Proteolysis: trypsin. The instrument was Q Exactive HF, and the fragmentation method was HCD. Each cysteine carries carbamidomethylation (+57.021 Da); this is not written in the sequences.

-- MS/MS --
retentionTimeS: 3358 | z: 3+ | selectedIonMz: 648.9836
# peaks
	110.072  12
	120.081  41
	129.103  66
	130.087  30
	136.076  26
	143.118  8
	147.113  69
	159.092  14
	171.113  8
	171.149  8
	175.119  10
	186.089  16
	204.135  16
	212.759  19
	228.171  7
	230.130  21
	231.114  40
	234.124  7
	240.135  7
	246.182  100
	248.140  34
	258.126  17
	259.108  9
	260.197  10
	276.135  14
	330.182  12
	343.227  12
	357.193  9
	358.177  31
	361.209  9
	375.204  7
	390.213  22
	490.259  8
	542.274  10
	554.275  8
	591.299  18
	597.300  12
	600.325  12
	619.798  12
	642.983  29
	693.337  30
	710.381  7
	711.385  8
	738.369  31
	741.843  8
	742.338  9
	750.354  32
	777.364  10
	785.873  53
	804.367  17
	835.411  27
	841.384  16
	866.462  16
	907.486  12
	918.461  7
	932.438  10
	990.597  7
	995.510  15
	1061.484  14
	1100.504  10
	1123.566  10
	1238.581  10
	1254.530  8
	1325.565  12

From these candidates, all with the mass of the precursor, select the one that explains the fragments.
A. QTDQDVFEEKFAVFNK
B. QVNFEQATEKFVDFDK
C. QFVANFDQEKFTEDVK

Choice C (QFVANFDQEKFTEDVK).

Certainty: confident
Assignments: 147.113 y1, 246.182 y2, 361.209 y3, 490.259 y4, 591.299 y5, 738.369 y6, 866.462 y7, 995.510 y8, 1123.566 y9, 1238.581 y10, 619.798 y10^2, 693.337 y11^2, 750.354 y12^2, 785.873 y13^2, 835.411 y14^2, 276.135 b2, 375.204 b3, 129.103 y1-H2O, 130.087 y1-NH3, 228.171 y2-H2O, 741.843 y12-NH3^2, 777.364 y13-NH3^2, 258.126 b2-H2O, 259.108 b2-NH3, 357.193 b3-H2O, 358.177 b3-NH3, 542.274 b5-H2O, 804.367 b7-H2O, 932.438 b8-H2O, 1061.484 b9-H2O, 841.384 b14-H2O^2, 248.140 a2, 642.983 precursor-H2O^3, 143.118 internal VA-CO, 171.113 internal VA, 186.089 internal AN, 120.081 imm F